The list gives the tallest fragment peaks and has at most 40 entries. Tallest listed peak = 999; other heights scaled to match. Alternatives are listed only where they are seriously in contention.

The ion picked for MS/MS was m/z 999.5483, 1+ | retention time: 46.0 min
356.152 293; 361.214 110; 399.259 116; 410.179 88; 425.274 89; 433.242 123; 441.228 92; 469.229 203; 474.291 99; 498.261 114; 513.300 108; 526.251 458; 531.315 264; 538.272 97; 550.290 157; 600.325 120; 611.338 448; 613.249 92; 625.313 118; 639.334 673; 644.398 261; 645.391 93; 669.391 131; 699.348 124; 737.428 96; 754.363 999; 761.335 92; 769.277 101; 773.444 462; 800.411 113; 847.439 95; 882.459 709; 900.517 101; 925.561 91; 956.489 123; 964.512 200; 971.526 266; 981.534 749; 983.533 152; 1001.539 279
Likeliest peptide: PEELGLDKV (99%)
Mods: none
Chemical formula: C44H74N10O16
Calculated monoisotopic mass: 998.5284 Da
Precursor error: +12.6 ppm
Intensity explained: 67%
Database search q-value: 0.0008
Protein match: Cytochrome c oxidase subunit 5A, mitochondrial (COX5A, P20674)
Residues the ladder does not order: P1-E2
Fragment matches:
- b7, 754.363
- precursor-H2O, 981.534
- b8, 882.459
- b6, 639.334
- y7, 773.444
- b5, 526.251
- a6, 611.338
- b3, 356.152
- y5, 531.315
- y6, 644.398
- b4, 469.229
- a5, 498.261
- y3, 361.214
- y5-H2O, 513.300
- y4, 474.291
- y6 M+1, 645.391
- a4, 441.228

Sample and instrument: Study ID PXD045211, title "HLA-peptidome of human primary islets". The specimen is from Homo sapiens. The sample: material: pancreatic islets; clinical group: non-diabetic donor; treatment: none (untreated); extract: HLA class I-bound peptides (W6/32 immunoprecipitation). The spectra come from peptides that were not subjected to protease digestion. Instrument | timsTOF SCP.